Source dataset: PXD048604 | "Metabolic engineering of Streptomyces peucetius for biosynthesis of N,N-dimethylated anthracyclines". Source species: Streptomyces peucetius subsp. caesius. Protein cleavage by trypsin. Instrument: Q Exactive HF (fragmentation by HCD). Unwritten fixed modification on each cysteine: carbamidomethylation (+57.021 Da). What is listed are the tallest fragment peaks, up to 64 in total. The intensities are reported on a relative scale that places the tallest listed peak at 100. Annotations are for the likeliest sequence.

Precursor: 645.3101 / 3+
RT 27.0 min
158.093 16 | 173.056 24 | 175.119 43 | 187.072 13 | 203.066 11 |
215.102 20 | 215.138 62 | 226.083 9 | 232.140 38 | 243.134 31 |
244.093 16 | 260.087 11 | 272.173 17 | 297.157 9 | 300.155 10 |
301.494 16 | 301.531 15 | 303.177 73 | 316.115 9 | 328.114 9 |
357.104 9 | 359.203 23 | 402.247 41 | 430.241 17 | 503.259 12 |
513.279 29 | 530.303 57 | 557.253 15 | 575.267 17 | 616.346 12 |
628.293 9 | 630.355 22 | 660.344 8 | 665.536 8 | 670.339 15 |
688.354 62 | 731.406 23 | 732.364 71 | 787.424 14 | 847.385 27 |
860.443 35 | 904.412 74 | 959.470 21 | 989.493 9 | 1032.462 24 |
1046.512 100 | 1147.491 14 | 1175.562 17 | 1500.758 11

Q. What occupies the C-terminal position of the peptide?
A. Arginine (R).

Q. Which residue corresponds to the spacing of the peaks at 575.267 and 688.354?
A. The difference is 113.087, which corresponds to leucine or isoleucine (L/I), residue mass 113.084.

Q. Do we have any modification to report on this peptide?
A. None to report.

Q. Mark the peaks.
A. 175.119 -> y_1 +R, 232.140 -> y_2 +G, 303.177 -> y_3 +A, 402.247 -> y_4 +V, 530.303 -> y_5 +Q, 732.364 -> y_7 +SD, 847.385 -> y_8 +D, 904.412 -> y_9 +G, 1032.462 -> y_11 +GA, 1147.491 -> y_12 +D, 575.267 -> b_5, 688.354 -> b_6 +I, 787.424 -> b_7 +V, 959.470 -> b_9 +DG, 158.093 -> y_1-NH3, 513.279 -> y_5-NH3, 557.253 -> b_5-H2O, 670.339 -> b_6-H2O, 173.056 -> internal DG, 203.066 -> internal DS, 215.102 -> internal VD, 215.138 -> internal TI, 244.093 -> internal DQ, 260.087 -> internal GDS

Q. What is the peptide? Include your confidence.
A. KDETTIVDGAGDSDQVAGR
Conf.: 0.99

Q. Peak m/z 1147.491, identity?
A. m/z 1147.491 is y_12: the last 12 residues (DGAGDSDQVAGR), charge 1+.

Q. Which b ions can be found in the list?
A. b5, b6, b7 and b9.